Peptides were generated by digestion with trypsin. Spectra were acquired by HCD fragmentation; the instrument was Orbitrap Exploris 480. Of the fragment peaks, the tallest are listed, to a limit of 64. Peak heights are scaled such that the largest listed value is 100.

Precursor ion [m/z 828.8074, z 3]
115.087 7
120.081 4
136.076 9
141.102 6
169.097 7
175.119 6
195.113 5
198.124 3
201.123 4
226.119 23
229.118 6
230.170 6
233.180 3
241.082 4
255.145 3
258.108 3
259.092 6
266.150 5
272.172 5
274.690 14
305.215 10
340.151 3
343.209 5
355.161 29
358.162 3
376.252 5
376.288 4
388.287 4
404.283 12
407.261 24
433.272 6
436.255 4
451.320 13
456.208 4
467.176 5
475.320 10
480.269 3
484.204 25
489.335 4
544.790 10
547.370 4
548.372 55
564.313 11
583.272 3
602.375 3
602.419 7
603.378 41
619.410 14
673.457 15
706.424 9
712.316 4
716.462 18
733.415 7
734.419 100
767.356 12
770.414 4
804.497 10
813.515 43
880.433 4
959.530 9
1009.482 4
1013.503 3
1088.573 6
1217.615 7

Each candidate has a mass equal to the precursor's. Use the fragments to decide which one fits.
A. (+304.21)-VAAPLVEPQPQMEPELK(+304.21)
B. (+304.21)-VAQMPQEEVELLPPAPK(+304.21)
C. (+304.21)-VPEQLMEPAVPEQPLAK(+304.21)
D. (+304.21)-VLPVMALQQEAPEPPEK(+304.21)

It is B, (+304.21)-VAQMPQEEVELLPPAPK(+304.21).

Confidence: 99%
Fragment matches:
y1 451.32
y2 548.37
y2++ 274.69
y3 619.41
y4 716.46
y5 813.52
y5++ 407.26
b1 404.28
b2 475.32
b3 603.38
b4 734.42
b6 959.53
b7 1088.57
b8 1217.62
a1 376.29
a4 706.42
internal-PA-CO 141.10
internal-PA 169.10
internal-PP 195.11
internal-PQ-CO 198.12
internal-EV-CO 201.12
internal-PQ 226.12
internal-EV 229.12
internal-EE-H2O 241.08
internal-QE 258.11
internal-EE 259.09
internal-PPA 266.15
internal-EEV-H2O 340.15
internal-PQE 355.16
internal-EEV 358.16
internal-PQEE 484.20
internal-PQEEV 583.27
internal-PQEEVE 712.32
cleaved tag 305.22